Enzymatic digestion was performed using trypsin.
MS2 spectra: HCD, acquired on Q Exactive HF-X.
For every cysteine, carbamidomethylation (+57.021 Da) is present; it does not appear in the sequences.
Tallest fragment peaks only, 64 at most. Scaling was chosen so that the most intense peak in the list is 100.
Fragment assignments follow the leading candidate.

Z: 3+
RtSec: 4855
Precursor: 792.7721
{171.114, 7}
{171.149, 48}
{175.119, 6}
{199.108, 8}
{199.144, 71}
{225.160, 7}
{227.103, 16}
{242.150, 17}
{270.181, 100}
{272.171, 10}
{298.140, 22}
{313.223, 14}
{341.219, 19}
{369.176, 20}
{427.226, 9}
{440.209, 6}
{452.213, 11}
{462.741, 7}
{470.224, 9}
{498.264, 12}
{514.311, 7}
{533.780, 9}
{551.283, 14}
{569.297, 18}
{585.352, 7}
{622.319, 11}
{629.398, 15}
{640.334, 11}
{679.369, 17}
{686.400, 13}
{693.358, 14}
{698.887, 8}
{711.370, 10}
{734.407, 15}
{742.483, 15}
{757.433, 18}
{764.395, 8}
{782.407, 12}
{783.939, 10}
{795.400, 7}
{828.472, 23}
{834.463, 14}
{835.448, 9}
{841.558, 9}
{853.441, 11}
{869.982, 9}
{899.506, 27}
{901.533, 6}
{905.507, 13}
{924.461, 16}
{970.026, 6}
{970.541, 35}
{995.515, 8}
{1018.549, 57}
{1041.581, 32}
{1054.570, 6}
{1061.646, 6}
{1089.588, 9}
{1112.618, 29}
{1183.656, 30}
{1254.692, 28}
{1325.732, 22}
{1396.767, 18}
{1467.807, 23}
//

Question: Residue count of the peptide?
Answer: Its length is 28 residues.

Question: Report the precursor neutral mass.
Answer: The expression (m/z − 1.00728) × 3 evaluates to 2375.294 Da.

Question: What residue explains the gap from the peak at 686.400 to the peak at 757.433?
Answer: The spacing of 71.033 matches alanine (A), whose residue mass is 71.037.

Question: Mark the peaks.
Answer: 171.114 = VA internal | 171.149 = a2 | 175.119 = y1 | 199.108 = PE-CO internal | 199.144 = b2 | 227.103 = PE internal | 242.150 = VAA internal | 270.181 = b3 | 272.171 = y2 | 298.140 = APE internal | 313.223 = a4 | 341.219 = b4 | 369.176 = AAPE internal | 470.224 = PEAAT internal | 514.311 = y5 | 569.297 = PEAATV internal | 585.352 = y6 | 686.400 = y7 | 698.887 = y17 2+ | 734.407 = y18 2+ | 757.433 = y8 | 783.939 = y19 2+ | 828.472 = y9 | 834.463 = y20 2+ | 869.982 = y21 2+ | 899.506 = y10 | 905.507 = y22 2+ | 970.026 = y23 2+ | 970.541 = y11 | 1018.549 = y24 2+ | 1041.581 = y12 | 1089.588 = y26 2+ | 1112.618 = y13 | 1183.656 = y14 | 1254.692 = y15 | 1325.732 = y16 | 1396.767 = y17 | 1467.807 = y18

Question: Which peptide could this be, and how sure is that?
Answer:
#1 VVAAPEAATVAAAAAAAAAAATAGGKPR, probability 99%

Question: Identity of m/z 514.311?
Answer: For m/z 514.311, the assignment is y5: the last 5 residues (GGKPR), charge 1+.

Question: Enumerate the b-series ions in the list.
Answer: b2, b3 and b4.

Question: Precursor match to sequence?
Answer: theoretical_mz=792.7713; error=+1.0 ppm.

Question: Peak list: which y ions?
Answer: y1, y2, y5, y6, y7, y8, y9, y10, y11, y12, y13, y14, y15, y16, y17, y18, y19, y20, y21, y22, y23, y24 and y26.